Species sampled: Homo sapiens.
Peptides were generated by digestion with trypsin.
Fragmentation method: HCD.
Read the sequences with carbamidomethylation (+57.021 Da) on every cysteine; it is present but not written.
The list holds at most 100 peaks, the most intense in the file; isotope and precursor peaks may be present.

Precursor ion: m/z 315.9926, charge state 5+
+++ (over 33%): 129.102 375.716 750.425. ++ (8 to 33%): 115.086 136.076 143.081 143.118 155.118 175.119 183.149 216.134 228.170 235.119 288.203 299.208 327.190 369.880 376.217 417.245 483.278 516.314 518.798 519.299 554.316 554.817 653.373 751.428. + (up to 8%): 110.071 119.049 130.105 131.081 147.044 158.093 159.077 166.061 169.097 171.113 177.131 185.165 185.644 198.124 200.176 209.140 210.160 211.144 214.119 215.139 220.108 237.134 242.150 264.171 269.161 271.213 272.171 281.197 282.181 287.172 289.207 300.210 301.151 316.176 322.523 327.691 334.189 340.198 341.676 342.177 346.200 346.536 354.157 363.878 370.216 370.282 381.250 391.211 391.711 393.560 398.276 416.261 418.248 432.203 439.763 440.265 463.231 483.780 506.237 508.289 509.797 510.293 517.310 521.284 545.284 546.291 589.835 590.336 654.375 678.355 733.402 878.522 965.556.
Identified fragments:
175.119: y1 +R
288.203: y2 +I
417.245: y3 +E
516.314: y4 +V
653.373: y5 +H
327.190: y5²⁺
750.425: y6 +P
375.716: y6²⁺
878.522: y7 +K
439.763: y7²⁺
965.556: y8 +S
483.278: y8²⁺
322.523: y8³⁺
518.798: y9²⁺ +A
346.200: y9³⁺
554.316: y10²⁺ +A
369.880: y10³⁺
589.835: y11²⁺ +A
393.560: y11³⁺
228.170: b2 +KV
299.208: b3 +A
398.276: b4 +V
158.093: y1-NH3
733.402: y6-NH3
509.797: y9-H2O²⁺
210.160: b2-H2O
211.144: b2-NH3
281.197: b3-H2O
282.181: b3-NH3
381.250: b4-NH3
200.176: a2
271.213: a3
370.282: a4
115.086: internal AA-CO
131.081: internal AS-CO
143.081: internal AA
143.118: internal VA-CO
159.077: internal AS
171.113: internal VA
198.124: internal SK-H2O
209.140: internal HV-CO
214.119: internal AAA
216.134: internal SK
235.119: internal PH
237.134: internal HV
242.150: internal AVA
269.161: internal ASK-H2O
287.172: internal ASK
301.151: internal AAAS
334.189: internal PHV
463.231: internal PHVE
110.071: imm(H)
289.207: y2 iso1
300.210: b3 iso1
327.691: y5²⁺ iso1
346.536: y9³⁺ iso1
370.216: y10³⁺ iso1
376.217: y6²⁺ iso1
418.248: y3 iso1
440.265: y7²⁺ iso1
483.780: y8²⁺ iso1
510.293: y9-H2O²⁺ iso1
519.299: y9²⁺ iso1
554.817: y10²⁺ iso1
590.336: y11²⁺ iso1
654.375: y5 iso1
751.428: y6 iso1
First choice: KVAVAAASKPHVEIR - 0.99
Monoisotopic mass: 1574.9257 Da
Intensity explained: 75%
Protein's organism: Homo sapiens